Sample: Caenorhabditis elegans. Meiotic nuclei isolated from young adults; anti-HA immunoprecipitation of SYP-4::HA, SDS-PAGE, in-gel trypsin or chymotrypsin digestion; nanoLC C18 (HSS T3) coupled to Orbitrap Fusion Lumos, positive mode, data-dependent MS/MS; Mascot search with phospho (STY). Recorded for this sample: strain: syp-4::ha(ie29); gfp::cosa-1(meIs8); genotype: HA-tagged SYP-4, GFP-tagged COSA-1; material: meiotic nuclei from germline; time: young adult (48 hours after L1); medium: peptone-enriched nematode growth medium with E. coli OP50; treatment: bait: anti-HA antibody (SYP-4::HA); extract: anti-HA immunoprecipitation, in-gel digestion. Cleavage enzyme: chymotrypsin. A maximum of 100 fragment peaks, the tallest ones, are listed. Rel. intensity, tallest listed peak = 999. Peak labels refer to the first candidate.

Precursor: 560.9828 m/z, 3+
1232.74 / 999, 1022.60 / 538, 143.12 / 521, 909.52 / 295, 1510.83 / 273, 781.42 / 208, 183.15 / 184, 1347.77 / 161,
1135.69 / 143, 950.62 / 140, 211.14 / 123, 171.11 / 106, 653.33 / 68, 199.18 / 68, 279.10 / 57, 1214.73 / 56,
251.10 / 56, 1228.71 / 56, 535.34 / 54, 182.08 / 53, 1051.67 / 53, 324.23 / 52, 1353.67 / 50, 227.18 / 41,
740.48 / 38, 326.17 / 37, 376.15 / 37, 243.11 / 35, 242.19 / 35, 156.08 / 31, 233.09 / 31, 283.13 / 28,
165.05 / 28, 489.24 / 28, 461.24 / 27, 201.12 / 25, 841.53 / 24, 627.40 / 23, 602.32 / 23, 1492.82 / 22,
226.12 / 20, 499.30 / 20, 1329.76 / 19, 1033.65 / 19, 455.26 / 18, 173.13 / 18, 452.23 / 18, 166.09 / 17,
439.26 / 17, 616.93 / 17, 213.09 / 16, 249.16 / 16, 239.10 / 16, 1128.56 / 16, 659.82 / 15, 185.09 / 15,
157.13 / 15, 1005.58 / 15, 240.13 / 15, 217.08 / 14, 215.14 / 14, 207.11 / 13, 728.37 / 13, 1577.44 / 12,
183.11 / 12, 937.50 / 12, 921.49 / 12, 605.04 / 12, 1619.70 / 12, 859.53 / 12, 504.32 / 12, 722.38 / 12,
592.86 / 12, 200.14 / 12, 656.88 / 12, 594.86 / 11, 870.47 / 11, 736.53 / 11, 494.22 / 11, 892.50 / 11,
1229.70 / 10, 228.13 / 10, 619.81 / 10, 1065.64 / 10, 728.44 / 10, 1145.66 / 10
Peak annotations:
| m/z | ion |
|---|---|
| 143.12 | a2 |
| 171.11 | b2 |
| 182.08 | y1 |
| 183.15 | internal PI-CO |
| 185.09 | internal DP-CO |
| 199.18 | internal IL-CO |
| 211.14 | internal PI |
| 213.09 | internal DP |
| 217.08 | internal DT |
| 227.18 | internal IL |
| 242.19 | internal LK |
| 251.10 | internal YD-CO |
| 279.10 | internal YD |
| 283.13 | y2 |
| 324.23 | internal PIL |
| 326.17 | internal DPI |
| 376.15 | internal YDP |
| 439.26 | internal DPIL |
| 455.26 | y7++ |
| 489.24 | internal LYDP |
| 499.30 | internal KRVD |
| 653.33 | y5 |
| 781.42 | y6 |
| 909.52 | y7 |
| 1005.58 | y8-NH3 |
| 1022.60 | y8 |
| 1135.69 | y9 |
| 1214.73 | y10-H2O |
| 1232.74 | y10 |
| 1329.76 | y11-H2O |
| 1347.77 | y11 |
| 1492.82 | y12-H2O |
| 1510.83 | y12 |
Suggested sequence: GLYDPILKKRVDTY, probability 99%
Modifications: none
Theoretical neutral mass: 1679.9247 Da
Protein match: KASH (Klarsicht/ANC-1/Syne Homology) Domain Protein (kdp-1, Q95PZ1)
Position in protein: 73-86
Organism: Caenorhabditis elegans
Neutral mass: 1679.927 Da